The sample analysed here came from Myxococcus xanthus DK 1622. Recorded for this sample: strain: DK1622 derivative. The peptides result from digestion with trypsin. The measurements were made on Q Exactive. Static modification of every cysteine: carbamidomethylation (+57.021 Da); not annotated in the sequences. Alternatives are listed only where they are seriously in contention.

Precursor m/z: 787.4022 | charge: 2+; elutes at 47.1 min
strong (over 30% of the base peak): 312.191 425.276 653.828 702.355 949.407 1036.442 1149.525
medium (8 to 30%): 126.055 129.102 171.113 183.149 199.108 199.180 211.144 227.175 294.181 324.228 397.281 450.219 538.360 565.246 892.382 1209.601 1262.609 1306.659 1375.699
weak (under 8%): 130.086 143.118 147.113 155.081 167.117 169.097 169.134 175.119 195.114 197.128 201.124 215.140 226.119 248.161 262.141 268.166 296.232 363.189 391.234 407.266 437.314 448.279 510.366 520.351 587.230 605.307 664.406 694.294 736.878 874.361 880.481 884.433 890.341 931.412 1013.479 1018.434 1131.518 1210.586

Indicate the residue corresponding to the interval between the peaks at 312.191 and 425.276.
The step is 113.085; leucine or isoleucine (L/I) has residue mass 113.084 and matches it.

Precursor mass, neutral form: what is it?
Applying (m/z − 1.00728) × 2 yields 1572.790 Da.

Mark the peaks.
147.113 = y1 +K, 262.141 = y2 +D, 363.189 = y3 +T, 450.219 = y4 +S, 565.246 = y5 +D, 694.294 = y6 +E, 892.382 = y8 +PT, 949.407 = y9 +G, 1036.442 = y10 +S, 1149.525 = y11 +I, 1262.609 = y12 +I, 1375.699 = y13 +L, 736.878 = y14++ +P, 199.108 = b2 +TP, 312.191 = b3 +L, 425.276 = b4 +I, 538.360 = b5 +I, 129.102 = y1-H2O, 130.086 = y1-NH3, 1018.434 = y10-H2O, 1131.518 = y11-H2O, 294.181 = b3-H2O, 407.266 = b4-H2O, 520.351 = b5-H2O, 664.406 = b7-H2O, 171.113 = a2, 397.281 = a4, 510.366 = a5, 155.081 = int GP, 183.149 = int PL-CO, 199.180 = int LI-CO, 201.124 = int IS, 211.144 = int PL, 227.175 = int LI, 324.228 = int PLI, 437.314 = int PLII

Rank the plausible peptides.
TPLIISGPTEDSTDK
Est. probability: 0.99
Lower-ranked matches: none

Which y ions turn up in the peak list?
y1, y2, y3, y4, y5, y6, y8, y9, y10, y11, y12, y13 and y14.

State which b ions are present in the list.
b2, b3, b4 and b5.

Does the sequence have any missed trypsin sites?
None were missed.